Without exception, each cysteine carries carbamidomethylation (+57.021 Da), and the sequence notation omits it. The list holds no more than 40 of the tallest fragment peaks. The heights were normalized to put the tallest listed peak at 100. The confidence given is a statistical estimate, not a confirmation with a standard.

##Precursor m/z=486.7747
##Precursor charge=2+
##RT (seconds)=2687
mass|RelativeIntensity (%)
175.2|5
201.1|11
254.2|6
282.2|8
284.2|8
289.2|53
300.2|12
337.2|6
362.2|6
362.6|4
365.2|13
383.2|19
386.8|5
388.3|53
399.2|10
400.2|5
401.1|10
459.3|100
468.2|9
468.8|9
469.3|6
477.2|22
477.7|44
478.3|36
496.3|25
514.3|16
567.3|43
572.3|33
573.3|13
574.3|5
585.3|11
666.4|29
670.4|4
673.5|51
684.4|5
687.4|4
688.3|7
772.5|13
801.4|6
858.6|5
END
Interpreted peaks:
175.2  y1
201.1  b2
282.2  b3-H2O
289.2  y2
300.2  b3
337.2  y6(2+)
383.2  b4-H2O
386.8  y7(2+)
388.3  y3
401.1  b4
459.3  y4
477.7  prec-H2O(2+)
496.3  b5-H2O
514.3  b5
567.3  b6-H2O
572.3  y5
573.3  y5 13C
585.3  b6
666.4  b7-H2O
673.5  y6
684.4  b7
772.5  y7
Proposed peptide: EAVTLAVNR
Certainty: 99%
Calculated monoisotopic mass: 971.5400 Da; Share of listed intensity explained: 77%; Bond coverage: 7 of 8; From protein: T-complex protein 1 subunit eta (AB1Y20_012104, A0AB34IPZ6); Neutral mass: 971.535 Da; Residues whose order the peaks leave open: E1-A2

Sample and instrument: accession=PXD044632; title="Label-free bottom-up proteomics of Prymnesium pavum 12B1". This sample is of Prymnesium parvum origin. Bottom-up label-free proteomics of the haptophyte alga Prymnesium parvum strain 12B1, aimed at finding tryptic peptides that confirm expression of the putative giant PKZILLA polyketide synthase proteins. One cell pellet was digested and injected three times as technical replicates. Experimental condition: strain: 12B1; material: lyophilized cell pellet; extract: tryptic peptides (urea/SDS lysate). The peptides result from digestion with trypsin. Fragment spectra were generated by CID and measured on Orbitrap Fusion. Fragment m/z values are accurate only to about 0.5.